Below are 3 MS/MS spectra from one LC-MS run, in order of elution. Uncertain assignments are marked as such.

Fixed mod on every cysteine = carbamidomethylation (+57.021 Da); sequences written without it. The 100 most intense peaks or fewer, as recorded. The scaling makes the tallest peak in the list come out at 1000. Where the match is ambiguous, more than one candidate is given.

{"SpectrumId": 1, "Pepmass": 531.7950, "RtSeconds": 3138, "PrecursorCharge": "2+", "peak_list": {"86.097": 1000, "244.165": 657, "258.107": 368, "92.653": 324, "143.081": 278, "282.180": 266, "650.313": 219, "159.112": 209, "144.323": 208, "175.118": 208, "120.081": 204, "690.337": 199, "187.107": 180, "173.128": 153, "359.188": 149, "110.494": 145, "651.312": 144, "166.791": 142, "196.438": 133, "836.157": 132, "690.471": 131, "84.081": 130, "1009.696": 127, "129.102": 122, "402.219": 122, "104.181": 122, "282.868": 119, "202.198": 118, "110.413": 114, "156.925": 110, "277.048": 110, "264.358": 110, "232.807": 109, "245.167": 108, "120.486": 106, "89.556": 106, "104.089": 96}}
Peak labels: none
Peptide matches: unidentified
Observed mass: 1061.575 Da

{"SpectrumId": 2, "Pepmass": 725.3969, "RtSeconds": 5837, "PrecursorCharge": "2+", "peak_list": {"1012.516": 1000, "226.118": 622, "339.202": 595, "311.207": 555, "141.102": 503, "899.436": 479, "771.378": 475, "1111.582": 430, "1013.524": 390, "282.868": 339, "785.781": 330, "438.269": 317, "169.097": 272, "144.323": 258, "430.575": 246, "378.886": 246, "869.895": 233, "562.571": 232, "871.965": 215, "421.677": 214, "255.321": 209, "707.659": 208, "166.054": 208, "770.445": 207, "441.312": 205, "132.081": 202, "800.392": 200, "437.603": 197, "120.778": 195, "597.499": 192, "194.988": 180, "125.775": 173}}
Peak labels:
ion	m/z
a(2)	141.102
b(2)	169.097
b(3)	226.118
a(4)	311.207
b(4)	339.202
b(5)	438.269
y(7)	771.378
y(8)	899.436
y(9)	1012.516
y(9) iso1	1013.524
y(10)	1111.582
Peptide matches:
* PAGLVLQYGTAGFR (prob. 90%)
Modifications: none
Monoisotopic mass: 1448.7776 Da
Observed mass: 1448.779 Da

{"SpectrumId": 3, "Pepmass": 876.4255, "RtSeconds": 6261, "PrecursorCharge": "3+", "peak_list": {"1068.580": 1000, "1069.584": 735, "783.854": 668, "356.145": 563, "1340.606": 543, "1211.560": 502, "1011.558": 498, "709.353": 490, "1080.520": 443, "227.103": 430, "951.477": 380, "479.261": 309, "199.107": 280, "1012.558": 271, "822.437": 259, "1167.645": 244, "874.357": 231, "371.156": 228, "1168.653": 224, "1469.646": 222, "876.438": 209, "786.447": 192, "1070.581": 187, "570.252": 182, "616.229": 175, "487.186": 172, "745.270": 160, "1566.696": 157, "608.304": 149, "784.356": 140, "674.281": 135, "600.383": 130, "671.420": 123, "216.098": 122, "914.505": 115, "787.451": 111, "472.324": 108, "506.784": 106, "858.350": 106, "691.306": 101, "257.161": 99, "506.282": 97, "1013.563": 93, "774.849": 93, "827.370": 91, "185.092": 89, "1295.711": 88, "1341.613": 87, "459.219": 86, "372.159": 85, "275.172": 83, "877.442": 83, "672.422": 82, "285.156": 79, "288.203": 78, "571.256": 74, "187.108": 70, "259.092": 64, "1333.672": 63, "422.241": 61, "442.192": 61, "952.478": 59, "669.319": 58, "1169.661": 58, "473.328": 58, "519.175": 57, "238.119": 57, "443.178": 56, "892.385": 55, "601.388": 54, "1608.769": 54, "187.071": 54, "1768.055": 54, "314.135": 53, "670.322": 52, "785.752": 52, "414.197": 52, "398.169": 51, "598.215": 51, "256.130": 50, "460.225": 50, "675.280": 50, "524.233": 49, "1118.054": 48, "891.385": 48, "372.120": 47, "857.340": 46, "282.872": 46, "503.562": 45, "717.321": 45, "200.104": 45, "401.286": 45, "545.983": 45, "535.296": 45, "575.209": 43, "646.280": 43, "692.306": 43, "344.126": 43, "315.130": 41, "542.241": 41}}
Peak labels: none
Peptide matches: unknown
Observed mass: 2626.255 Da

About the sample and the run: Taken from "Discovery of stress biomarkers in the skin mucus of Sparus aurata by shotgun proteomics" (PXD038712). The sample under study is from Sparus aurata. Experimental condition: material: skin mucus; treatment: hypoxia. The peptides result from digestion with trypsin. Instrument of acquisition: Q Exactive.